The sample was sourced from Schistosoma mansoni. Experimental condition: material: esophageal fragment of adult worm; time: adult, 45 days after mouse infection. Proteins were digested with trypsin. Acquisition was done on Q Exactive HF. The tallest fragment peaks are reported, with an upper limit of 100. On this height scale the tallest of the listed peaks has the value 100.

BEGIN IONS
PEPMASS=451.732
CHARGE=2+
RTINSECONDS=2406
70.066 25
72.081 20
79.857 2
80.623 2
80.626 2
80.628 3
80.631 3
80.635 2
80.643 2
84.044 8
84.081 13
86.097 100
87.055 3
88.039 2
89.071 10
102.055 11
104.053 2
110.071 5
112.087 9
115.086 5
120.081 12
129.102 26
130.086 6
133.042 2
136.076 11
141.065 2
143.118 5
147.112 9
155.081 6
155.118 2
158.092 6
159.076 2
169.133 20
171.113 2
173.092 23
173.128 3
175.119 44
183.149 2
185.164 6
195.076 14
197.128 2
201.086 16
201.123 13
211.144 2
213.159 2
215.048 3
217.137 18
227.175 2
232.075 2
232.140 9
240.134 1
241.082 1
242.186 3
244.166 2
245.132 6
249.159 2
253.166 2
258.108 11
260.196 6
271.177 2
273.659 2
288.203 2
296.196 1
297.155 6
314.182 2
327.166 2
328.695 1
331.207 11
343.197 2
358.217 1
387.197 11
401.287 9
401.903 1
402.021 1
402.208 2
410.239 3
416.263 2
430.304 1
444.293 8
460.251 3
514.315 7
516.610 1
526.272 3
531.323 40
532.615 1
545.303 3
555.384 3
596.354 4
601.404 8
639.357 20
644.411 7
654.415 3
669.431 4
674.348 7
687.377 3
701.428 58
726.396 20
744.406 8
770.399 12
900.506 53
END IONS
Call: DLEEQLR
Estimated probability: 0.98
Modifications: none
Molecular formula: C37H63N11O15
Calculated mass: 901.4505 Da
Explained intensity: 25%
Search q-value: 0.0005
Measured neutral mass: 901.449 Da
Order not fixed by the main ion series: D1-L2
Matched peaks:
175.12	y1
288.20	y2
416.26	y3
545.30	y4
674.35	y5
158.09	y1-NH3
271.18	y2-NH3
770.40	y6-NH3
88.04	a1
201.12	a2
84.04	Imm-E-H2O
86.10	Imm-L/I
102.06	Imm-E
112.09	Imm-R-NH3
Likely co-fragmented peptide: AEGLSLVGR, 2+, precursor 451.26. Ions: b2 201.09, y2 232.14, b3 258.11, y3 331.21, y4 444.29, y5 531.32, y6 644.41, y7 701.43